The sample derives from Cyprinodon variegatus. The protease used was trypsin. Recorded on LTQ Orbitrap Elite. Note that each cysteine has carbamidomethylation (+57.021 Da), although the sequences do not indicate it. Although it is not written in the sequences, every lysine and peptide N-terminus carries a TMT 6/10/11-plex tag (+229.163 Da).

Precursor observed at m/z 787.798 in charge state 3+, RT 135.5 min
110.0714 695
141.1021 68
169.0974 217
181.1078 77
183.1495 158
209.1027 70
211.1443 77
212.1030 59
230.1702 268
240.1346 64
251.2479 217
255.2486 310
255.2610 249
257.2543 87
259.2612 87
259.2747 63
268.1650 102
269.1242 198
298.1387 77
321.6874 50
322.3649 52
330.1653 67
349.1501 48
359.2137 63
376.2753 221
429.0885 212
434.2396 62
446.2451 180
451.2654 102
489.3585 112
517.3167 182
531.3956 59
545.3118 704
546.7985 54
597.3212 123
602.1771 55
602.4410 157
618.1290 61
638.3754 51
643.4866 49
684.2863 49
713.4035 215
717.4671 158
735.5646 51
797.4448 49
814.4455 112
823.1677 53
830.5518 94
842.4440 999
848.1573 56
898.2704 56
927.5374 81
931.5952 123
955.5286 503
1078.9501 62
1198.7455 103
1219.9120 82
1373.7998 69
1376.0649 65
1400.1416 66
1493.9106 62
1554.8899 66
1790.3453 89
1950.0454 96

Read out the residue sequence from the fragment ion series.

Converting the precursor at m/z 787.798 (3+) to neutral mass gives 2360.372 Da.

y series, reading in from the C-terminus, initial value water plus a proton (19.018):
y1 376.2753: +357.2575 = K(+229.16)
y2 489.3585: +113.0832 = L/I
y3 602.4410: +113.0825 = L/I
y4 717.4671: +115.0261 = D
y5 830.5518: +113.0847 = L/I
y6 931.5952: +101.0434 = T
y? 1198.7455: +267.1503 = an open gap
Remaining mass between the last y ion and MH+: 1162.63 = an open gap

Here is the b series, read from the N-terminus and starting from a proton (1.007):
b1 359.2137: +358.2064 = E with the terminal +229.16
b2 446.2451: +87.0314 = S
b3 545.3118: +99.0667 = V
b5 713.4035: +168.0917 = perhaps A + P (order unknown)
b6 842.4440: +129.0405 = E
b7 955.5286: +113.0846 = L/I

b 955.5286 plus y 1198.7455 differs from the neutral mass plus two protons by 208.11 = perhaps A + H (order unknown)

Together the steps give ESV[168.0917]EL[208.11][267.1503]TLDLLK, with each open stretch written as its mass. L = Leu or Ile.

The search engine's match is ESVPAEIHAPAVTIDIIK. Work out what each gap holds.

168.0917 = PA (calculated 168.090)
208.11 = HA (calculated 208.096)
267.1503 = PAV (calculated 267.158)
The peptide's calculated mass is 2360.372 Da.

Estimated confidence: confident
Peaks accounted for: {"imm(H)": 110.0714, "int(PA-28)": 141.1021, "int(PA)": 169.0974, "int(HA-28)": 181.1078, "int(HA)": 209.1027, "tag ion": 230.1702, "int(APA)": 240.1346, "int(VPA)": 268.1650, "int(PAE)": 298.1387, "int(TID)": 330.1653, "b1": 359.2137, "y1": 376.2753, "b2": 446.2451, "y2": 489.3585, "a3": 517.3167, "b3": 545.3118, "b8(2+)": 546.7985, "int(PAVTID)": 597.3212, "y3": 602.4410, "b5": 713.4035, "y4": 717.4671, "a6": 814.4455, "y5": 830.5518, "b6": 842.4440, "a7": 927.5374, "y6": 931.5952, "b7": 955.5286, "y9": 1198.7455}